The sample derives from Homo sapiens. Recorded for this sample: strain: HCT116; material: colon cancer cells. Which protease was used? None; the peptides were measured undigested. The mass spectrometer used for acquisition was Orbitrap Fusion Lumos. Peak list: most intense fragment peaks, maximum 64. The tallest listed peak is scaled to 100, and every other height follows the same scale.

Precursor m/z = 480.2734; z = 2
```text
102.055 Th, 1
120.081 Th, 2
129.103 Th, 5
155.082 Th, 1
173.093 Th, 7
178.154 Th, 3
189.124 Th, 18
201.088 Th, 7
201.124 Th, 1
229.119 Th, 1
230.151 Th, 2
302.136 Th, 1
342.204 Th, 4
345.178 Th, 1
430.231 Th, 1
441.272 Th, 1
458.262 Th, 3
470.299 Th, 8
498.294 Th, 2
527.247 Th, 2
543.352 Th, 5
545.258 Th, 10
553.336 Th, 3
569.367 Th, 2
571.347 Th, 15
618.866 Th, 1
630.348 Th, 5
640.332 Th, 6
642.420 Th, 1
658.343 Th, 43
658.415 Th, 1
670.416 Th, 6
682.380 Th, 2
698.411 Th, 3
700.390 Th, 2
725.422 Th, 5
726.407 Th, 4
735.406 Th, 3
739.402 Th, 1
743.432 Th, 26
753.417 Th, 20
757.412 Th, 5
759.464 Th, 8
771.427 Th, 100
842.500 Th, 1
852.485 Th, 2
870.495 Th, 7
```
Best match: AETKDLLVA (almost certain)
Mods: none | Formula: C42H74N10O15 | Explained intensity: 81% | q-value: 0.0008 | Protein: Protein ELYS (AHCTF1, Q8WYP5) | Residues: 1383-1391 | Protein's organism: Homo sapiens | Precursor neutral mass: 958.532 Da | Residues whose order the peaks leave open: A1-E2
Fragment matches:
189.124  y2
658.415  y6
759.464  y7
201.088  b2
302.136  b3
430.231  b4
545.258  b5
658.343  b6
771.427  b7
870.495  b8
527.247  b5-H2O
640.332  b6-H2O
753.417  b7-H2O
852.485  b8-H2O
173.093  a2
630.348  a6
743.432  a7
842.500  a8
201.124  DL-CO internal
229.119  DL internal
230.151  TK internal
342.204  DLL internal
345.178  TKD internal
441.272  DLLV internal
458.262  TKDL internal
470.299  KDLL internal
102.055  immonium E